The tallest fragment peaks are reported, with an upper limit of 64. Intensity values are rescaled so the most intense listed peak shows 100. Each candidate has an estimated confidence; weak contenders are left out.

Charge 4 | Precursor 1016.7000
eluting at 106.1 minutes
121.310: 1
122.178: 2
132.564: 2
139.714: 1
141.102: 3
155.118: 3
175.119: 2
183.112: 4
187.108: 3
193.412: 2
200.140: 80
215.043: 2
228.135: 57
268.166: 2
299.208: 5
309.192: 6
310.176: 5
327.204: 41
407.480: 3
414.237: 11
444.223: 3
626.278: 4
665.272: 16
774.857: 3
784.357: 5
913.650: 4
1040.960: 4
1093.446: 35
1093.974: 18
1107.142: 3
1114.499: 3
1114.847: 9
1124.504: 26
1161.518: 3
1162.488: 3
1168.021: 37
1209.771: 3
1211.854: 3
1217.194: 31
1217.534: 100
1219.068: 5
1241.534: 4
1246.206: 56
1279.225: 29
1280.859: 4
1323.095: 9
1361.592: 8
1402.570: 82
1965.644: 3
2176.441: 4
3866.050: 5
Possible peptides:
  NLVSPAYC(cam)TQESREEIPGGEARTDPPDGQQDSEC(cam)NR with an M+1 precursor (40%)
  NLVSPAYC(cam)TQ(deam)ESREEIPGGEARTDPPDGQQDSEC(cam)NR (20%)
  other (40%)
Precursor neutral mass: 4062.771 Da (M+1 peak)
Ion assignments, assuming the first:
121.310: 1 <?>
122.178: 2 <?>
132.564: 2 <?>
139.714: 1 <?>
141.102: 3 <?>
155.118: 3 <?>
175.119: 2 <y1>
183.112: 4 <?>
187.108: 3 <internal VS>
193.412: 2 <?>
200.140: 80 <a2>
215.043: 2 <?>
228.135: 57 <b2>
268.166: 2 <internal IPG>
299.208: 5 <a3>
309.192: 6 <b3-H2O>
310.176: 5 <b3-NH3>
327.204: 41 <b3>
407.480: 3 <?>
414.237: 11 <b4>
444.223: 3 <internal ARTD>
626.278: 4 <?>
665.272: 16 <y5>
774.857: 3 <?>
784.357: 5 <?>
913.650: 4 <?>
1040.960: 4 <?>
1093.446: 35 <y9>
1093.974: 18 <?>
1107.142: 3 <?>
1114.499: 3 <?>
1114.847: 9 <?>
1124.504: 26 <?>
1161.518: 3 <?>
1162.488: 3 <?>
1168.021: 37 <?>
1209.771: 3 <?>
1211.854: 3 <?>
1217.194: 31 <y32^3>
1217.534: 100 <y32^3 13C>
1219.068: 5 <?>
1241.534: 4 <?>
1246.206: 56 <y33^3>
1279.225: 29 <y34^3>
1280.859: 4 <?>
1323.095: 9 <?>
1361.592: 8 <?>
1402.570: 82 <y12>
1965.644: 3 <?>
2176.441: 4 <?>
3866.050: 5 <?>

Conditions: The origin of the sample is Homo sapiens. Recorded for this sample: strain: HEK293T; material: cells; method: Q Exactive, data-dependent MS/MS. Enzyme used for proteolysis: trypsin. Fragmentation: HCD.